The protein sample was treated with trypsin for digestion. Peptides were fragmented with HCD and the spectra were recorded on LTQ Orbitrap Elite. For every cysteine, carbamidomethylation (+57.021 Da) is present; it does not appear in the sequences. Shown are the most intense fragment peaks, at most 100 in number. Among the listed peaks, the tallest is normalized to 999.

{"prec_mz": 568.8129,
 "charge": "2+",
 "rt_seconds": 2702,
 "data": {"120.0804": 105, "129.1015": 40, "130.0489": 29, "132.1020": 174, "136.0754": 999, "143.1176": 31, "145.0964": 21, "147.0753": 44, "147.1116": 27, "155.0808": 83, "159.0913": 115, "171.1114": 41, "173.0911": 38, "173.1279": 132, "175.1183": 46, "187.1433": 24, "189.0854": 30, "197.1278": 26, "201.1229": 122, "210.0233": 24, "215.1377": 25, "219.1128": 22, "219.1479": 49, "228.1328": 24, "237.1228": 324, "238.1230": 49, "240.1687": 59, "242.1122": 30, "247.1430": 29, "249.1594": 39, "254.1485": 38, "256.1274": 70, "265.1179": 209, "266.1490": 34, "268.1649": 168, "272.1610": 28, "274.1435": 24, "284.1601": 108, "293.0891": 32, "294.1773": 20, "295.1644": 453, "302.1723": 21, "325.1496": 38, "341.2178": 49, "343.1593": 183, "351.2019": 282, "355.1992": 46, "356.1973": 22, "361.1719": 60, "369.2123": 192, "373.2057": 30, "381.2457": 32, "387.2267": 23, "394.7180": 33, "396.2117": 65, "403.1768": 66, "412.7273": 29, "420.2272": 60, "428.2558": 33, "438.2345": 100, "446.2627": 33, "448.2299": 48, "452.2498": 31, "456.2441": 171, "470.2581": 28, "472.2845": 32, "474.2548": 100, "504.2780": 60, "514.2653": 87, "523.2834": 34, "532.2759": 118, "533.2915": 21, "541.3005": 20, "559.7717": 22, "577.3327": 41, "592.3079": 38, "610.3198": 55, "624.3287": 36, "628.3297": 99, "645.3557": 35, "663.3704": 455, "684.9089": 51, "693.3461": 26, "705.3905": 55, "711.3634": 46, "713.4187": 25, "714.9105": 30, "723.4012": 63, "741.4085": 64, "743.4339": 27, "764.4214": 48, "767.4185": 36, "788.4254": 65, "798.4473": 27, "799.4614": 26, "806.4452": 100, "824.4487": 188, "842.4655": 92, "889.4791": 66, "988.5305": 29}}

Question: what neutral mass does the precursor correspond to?
From (m/z − 1.00728) × 2 we get 1135.611 Da.

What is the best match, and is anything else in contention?
ISTATPGITYL
Confidence in the match: 99%

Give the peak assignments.
y(1) (132.1020) | immonium Y (136.0754) | GI-CO internal (143.1176) | TA-CO internal (145.0964) | PG internal (155.0808) | GI internal (171.1114) | TA internal (173.0911) | a(2) (173.1279) | IT-CO internal (187.1433) | ST internal (189.0854) | IT-H2O internal (197.1278) | b(2) (201.1229) | IT internal (215.1377) | TY-CO internal (237.1228) | GIT-H2O internal (254.1485) | TPG internal (256.1274) | TY internal (265.1179) | PGI internal (268.1649) | GIT internal (272.1610) | b(3)-H2O (284.1601) | y(2) (295.1644) | b(3) (302.1723) | b(4)-H2O (355.1992) | STAT internal (361.1719) | TPGI internal (369.2123) | b(4) (373.2057) | y(3) (396.2117) | a(5) (446.2627) | b(5)-H2O (456.2441) | b(5) (474.2548) | PGITY internal (532.2759) | b(7)-H2O (610.3198) | b(7) (628.3297) | y(6)-H2O (645.3557) | y(6) (663.3704) | a(8) (713.4187) | b(8)-H2O (723.4012) | b(8) (741.4085) | y(7) (764.4214) | b(9)-H2O (824.4487) | b(9) (842.4655)

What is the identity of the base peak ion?
Assignment for m/z 136.0754: immonium Y, i.e. the immonium ion of tyrosine.